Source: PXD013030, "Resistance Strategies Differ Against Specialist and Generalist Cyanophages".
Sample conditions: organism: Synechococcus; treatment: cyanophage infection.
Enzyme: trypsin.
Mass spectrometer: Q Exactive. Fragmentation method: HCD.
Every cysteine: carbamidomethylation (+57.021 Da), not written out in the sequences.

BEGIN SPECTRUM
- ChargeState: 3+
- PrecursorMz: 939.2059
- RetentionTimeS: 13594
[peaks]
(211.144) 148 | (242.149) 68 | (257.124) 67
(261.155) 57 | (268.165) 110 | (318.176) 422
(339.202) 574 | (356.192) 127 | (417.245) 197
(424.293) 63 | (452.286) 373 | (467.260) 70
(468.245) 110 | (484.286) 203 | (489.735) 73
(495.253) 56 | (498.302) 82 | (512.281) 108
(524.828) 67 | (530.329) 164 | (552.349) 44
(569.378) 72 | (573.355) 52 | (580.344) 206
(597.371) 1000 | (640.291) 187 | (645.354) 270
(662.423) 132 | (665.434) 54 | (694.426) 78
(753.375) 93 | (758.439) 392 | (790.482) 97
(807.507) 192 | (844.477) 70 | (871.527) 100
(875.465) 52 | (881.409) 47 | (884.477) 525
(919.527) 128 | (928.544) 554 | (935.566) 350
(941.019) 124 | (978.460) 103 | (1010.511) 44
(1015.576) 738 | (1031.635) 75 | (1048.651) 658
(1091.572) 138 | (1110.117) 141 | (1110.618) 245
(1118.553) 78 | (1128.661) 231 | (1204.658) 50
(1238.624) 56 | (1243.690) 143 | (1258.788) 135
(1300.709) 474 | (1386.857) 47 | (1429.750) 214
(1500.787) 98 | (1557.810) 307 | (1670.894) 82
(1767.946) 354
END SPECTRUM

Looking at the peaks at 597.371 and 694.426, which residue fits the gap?
Observed difference: 97.055. Matching residue: proline (P). Residue mass: 97.053.

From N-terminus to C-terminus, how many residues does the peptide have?
The peptide has 28 residues.

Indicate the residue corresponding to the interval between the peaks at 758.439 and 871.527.
The match is leucine or isoleucine (L/I): gap 113.088, residue mass 113.084.

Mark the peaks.
261.16: y2 +NK, 318.18: y3 +G, 417.25: y4 +V, 530.33: y5 +L, 645.35: y6 +D, 758.44: y7 +I, 871.53: y8 +I, 928.54: y9 +G, 1015.58: y10 +S, 1128.66: y11 +L, 1243.69: y12 +D, 1300.71: y13 +G, 1429.75: y14 +E, 1500.79: y15 +A, 1557.81: y16 +G, 1670.89: y17 +I, 1767.95: y18 +P, 884.48: y18++, 941.02: y19++ +L, 1110.12: y22++ +PIQ, 498.30: b5, 597.37: b6 +V, 694.43: b7 +P, 807.51: b8 +I, 935.57: b9 +Q, 1048.65: b10 +L, 524.83: b10++, 573.36: b11++ +P, 1258.79: b12 +I, 1386.86: b14 +GA, 844.48: b17++ +EGD, 875.47: y18-H2O++, 580.34: b6-NH3, 339.20: b7-NH3++, 790.48: b8-NH3, 569.38: a6, 211.14: internal PI, 242.15: internal IQ, 257.12: internal ANA, 268.17: internal AVP, 356.19: internal ANAV, 452.29: internal PIQL, 468.25: internal PIGAE, 662.42: internal PIQLPI, 1110.62: y22++ 13C

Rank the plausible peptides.
LKANAVPIQLPIGAEGDLSGIIDLVGNK (prob. 0.99)

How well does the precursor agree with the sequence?
The error is +3.7 ppm relative to the theoretical m/z of 939.2024.

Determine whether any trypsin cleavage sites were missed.
Missed sites: 1, after K2.

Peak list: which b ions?
b5, b6, b7, b8, b9, b10, b11, b12, b14 and b17.

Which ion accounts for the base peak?
For m/z 597.371, the assignment is b6: the first 6 residues (LKANAV), charge 1+.